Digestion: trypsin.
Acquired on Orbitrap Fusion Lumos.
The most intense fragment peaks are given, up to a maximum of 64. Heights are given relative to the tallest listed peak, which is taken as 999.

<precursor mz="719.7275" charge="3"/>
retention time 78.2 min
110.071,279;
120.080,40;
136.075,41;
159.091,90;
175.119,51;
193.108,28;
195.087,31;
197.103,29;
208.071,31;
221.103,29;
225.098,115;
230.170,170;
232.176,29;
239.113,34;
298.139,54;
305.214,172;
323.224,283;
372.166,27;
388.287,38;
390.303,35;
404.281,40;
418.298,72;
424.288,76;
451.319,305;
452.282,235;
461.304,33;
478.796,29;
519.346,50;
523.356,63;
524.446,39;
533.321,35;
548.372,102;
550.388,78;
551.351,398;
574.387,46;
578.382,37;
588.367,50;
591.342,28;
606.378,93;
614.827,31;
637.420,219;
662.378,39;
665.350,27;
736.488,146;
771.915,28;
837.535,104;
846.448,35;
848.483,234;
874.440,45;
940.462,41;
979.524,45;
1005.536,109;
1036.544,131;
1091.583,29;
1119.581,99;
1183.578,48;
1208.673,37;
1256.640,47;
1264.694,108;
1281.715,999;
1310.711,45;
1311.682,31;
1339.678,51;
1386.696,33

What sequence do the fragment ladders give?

Neutral precursor mass: 2156.161 Da, from m/z 719.7275 at charge 3+.

For the y series, read from the C-terminus and start from water plus a proton (19.018):
y1 451.319: +432.301 = K(+304.21)
y2 550.388: +99.069 = V
y3 637.420: +87.032 = S
y4 736.488: +99.068 = V
y5 837.535: +101.047 = T
Taking the last y ion from MH+ leaves 1319.63 = a stretch of undetermined residues

b ladder from the N-terminus, baseline proton = 1.007:
b1 452.282: +451.275 = F with the terminal +304.21
b2 551.351: +99.069 = V
b ion 848.483: +297.132 = a stretch of undetermined residues
b ion 979.524: +131.041 = M
b ion 1036.544: +57.020 = G
b ion 1183.578: +147.034 = M(+15.99)

From b 1183.578, y 837.535 and the neutral mass: 137.06 = H

Reading, N- to C-terminus: [+304.2071]-FV[gap 297.132]MGM[+15.9949]HTVSVK[+304.2071] (unresolved stretches are given as masses).

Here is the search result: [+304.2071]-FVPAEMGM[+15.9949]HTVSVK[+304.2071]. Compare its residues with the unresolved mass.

- PAE: calculated 297.132, observed 297.132
Whole peptide: calculated 2156.162 Da, measured 2156.161.

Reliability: confident
Peak labels:
b2: 551.35
y1: 451.32
immonium H: 110.07
b1: 452.28
b5: 848.48
y3: 637.42
intact tag: 305.21
y4: 736.49
b7: 1036.54
y5: 837.54
b8-CH4SO: 1119.58
y2: 550.39
a1: 424.29
a2: 523.36
int PAE: 298.14
b8: 1183.58
b9-CH4SO: 1256.64
b6: 979.52
immonium F: 120.08
y6-H2O 2+: 478.80